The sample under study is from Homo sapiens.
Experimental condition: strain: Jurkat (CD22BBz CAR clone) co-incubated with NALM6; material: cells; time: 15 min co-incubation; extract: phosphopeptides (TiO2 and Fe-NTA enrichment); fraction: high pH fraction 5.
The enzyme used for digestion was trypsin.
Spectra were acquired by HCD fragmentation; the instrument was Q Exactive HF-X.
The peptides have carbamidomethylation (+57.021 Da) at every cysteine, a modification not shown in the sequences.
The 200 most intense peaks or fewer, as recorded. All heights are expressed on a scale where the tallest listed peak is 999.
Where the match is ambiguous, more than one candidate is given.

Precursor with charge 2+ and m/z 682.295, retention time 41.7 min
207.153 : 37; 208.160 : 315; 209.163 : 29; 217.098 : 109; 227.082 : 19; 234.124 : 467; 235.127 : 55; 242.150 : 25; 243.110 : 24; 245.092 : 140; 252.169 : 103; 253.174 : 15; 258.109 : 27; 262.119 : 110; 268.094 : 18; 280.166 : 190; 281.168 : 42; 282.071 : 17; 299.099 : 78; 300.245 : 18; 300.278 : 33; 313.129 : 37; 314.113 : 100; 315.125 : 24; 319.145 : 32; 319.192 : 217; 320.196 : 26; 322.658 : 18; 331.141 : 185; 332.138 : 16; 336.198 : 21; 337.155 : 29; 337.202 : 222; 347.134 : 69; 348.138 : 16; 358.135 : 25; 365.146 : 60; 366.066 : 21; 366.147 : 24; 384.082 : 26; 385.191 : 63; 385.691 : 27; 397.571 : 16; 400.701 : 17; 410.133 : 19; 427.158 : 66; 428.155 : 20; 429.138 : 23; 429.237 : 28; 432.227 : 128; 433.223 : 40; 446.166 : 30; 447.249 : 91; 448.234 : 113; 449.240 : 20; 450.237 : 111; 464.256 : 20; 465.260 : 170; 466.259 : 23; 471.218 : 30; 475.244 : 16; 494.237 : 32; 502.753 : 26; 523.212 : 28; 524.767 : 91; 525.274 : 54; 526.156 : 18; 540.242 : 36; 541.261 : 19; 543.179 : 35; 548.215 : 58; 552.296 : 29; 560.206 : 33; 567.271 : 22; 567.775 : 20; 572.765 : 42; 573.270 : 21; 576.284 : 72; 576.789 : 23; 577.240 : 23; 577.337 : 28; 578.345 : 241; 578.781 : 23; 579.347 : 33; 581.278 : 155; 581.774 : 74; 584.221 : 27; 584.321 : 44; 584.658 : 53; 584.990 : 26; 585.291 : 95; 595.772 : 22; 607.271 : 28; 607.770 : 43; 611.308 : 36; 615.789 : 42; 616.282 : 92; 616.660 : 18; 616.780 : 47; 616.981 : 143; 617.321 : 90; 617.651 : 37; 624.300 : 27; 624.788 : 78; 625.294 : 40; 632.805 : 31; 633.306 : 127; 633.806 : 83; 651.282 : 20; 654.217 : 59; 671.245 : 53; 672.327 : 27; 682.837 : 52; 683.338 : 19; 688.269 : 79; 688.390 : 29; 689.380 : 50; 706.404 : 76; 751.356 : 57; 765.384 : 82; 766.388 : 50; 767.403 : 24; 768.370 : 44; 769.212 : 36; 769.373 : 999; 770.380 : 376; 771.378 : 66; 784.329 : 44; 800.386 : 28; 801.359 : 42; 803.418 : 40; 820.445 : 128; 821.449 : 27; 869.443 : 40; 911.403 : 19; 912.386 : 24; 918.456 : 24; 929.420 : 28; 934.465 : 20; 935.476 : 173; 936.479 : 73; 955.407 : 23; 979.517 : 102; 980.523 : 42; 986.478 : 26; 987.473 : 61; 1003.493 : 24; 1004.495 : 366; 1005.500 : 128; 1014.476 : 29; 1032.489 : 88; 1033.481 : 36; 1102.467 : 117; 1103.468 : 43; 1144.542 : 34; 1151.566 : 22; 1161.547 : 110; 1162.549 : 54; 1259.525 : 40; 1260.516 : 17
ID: NFS[+79.9663]DNQLQEGK[+4.0251], probability 0.99
Chemical formula: C53H79[2H]4N16O24P | Theoretical neutral mass: 1362.5755 Da | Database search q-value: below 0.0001 | Observed mass: 1362.575 Da | Stretches of unproven order: N1-F2, G10-K11
Annotation:
- 208.160: y2 +GK[+4.0251]
- 337.202: y3 +E
- 465.260: y4 +Q
- 578.345: y5 +L
- 706.404: y6 +Q
- 820.445: y7 +N
- 935.476: y8 +D
- 1102.467: y9 +S[+79.9663]
- 262.119: b2 +NF
- 319.192: y3-H2O
- 447.249: y4-H2O
- 448.234: y4-NH3
- 688.390: y6-H2O
- 689.380: y6-NH3
- 803.418: y7-NH3
- 918.456: y8-NH3
- 1004.495: y9-H3PO4
- 502.753: y9-H3PO4++
- 1151.566: y10-H3PO4
- 576.284: y10-H3PO4++
- 245.092: b2-NH3
- 331.141: b3-H3PO4
- 446.166: b4-H3PO4
- 560.206: b5-H3PO4
- 688.269: b6-H3PO4
- 769.212: b6-NH3
- 801.359: b7-H3PO4
- 929.420: b8-H3PO4
- 234.124: a2
- 633.306: prec-H3PO4++
- 242.150: int(QL)
- 243.110: int(NQ)
- 258.109: int(QE)
- 358.135: int(DNQ)
- 471.218: int(DNQL)
- 209.163: y2 M+1
- 235.127: a2 M+1
- 320.196: y3-H2O M+1
- 449.240: y4-NH3 M+1
- 466.259: y4 M+1
- 576.789: y10-H3PO4++ M+1
- 579.347: y5 M+1
- 633.806: prec-H3PO4++ M+1
- 821.449: y7 M+1
- 936.479: y8 M+1
- 1005.500: y9-H3PO4 M+1
- 1103.468: y9 M+1